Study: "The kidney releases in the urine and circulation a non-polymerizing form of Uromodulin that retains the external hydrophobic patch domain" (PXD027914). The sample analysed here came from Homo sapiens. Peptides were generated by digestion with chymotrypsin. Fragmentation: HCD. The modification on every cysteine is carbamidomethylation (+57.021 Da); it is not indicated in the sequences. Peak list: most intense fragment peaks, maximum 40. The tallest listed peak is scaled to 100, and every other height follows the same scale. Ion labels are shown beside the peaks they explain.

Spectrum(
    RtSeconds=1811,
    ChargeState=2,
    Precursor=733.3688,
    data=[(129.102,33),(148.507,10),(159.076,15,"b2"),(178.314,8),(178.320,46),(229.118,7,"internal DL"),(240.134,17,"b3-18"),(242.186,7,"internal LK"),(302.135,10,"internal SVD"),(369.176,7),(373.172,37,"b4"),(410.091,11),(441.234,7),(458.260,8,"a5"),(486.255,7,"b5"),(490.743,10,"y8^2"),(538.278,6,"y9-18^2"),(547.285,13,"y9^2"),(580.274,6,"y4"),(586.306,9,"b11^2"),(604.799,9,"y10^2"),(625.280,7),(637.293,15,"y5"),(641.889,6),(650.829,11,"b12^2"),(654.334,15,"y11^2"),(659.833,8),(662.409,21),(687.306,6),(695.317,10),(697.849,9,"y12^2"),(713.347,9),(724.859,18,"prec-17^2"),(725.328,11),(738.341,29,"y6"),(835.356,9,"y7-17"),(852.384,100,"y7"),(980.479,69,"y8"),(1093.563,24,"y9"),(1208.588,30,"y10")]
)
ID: ASVDLKNTGREEF
Conf.: 0.99
PTMs: none | Mass error: +1.5 ppm | Intensity explained: 71% | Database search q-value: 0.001 | Species: Homo sapiens | Specificity: one end was not made by the enzyme